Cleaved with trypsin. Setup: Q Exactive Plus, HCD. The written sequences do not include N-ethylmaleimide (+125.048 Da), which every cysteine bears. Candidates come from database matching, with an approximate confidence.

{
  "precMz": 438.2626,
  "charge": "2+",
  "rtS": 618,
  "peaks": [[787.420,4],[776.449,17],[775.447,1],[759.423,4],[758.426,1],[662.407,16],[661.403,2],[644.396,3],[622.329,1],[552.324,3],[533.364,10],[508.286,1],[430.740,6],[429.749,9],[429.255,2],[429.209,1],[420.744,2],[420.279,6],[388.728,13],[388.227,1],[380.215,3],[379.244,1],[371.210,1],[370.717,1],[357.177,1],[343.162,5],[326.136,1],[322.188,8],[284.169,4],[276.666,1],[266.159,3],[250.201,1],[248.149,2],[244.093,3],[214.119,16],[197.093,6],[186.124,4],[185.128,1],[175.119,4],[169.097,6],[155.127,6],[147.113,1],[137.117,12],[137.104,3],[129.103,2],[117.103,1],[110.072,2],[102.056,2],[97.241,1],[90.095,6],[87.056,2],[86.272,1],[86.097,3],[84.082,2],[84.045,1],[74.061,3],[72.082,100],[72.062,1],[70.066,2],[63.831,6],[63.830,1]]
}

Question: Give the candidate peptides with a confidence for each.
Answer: VNELK[Label:13C(6)15N(2)]EK[Label:13C(6)15N(2)] (confidence 0.99)

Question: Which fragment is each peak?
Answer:
- imm(V), 72.082
- imm(E-H2O), 84.045
- imm(L/I), 86.097
- imm(N), 87.056
- imm(E), 102.056
- y1-H2O, 137.117
- y1, 155.127
- a2, 186.124
- b2-NH3, 197.093
- b2, 214.119
- internal NE, 244.093
- internal LK[Label:13C(6)15N(2)], 250.201
- y2-H2O, 266.159
- y2, 284.169
- b3-NH3, 326.136
- b3, 343.162
- internal NEL, 357.177
- internal ELK[Label:13C(6)15N(2)], 379.244
- y6-NH3++, 380.215
- y6++, 388.728
- y3, 420.279
- prec-H2O++, 429.255
- prec-NH3++, 429.749
- internal ELK[Label:13C(6)15N(2)]E, 508.286
- y4, 533.364
- y5-H2O, 644.396
- y5, 662.407
- y6-NH3, 759.423
- y6, 776.449

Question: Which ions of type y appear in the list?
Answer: y1, y2, y3, y4, y5 and y6.

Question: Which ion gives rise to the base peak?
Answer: m/z 72.082, ion imm(V), the immonium ion of valine.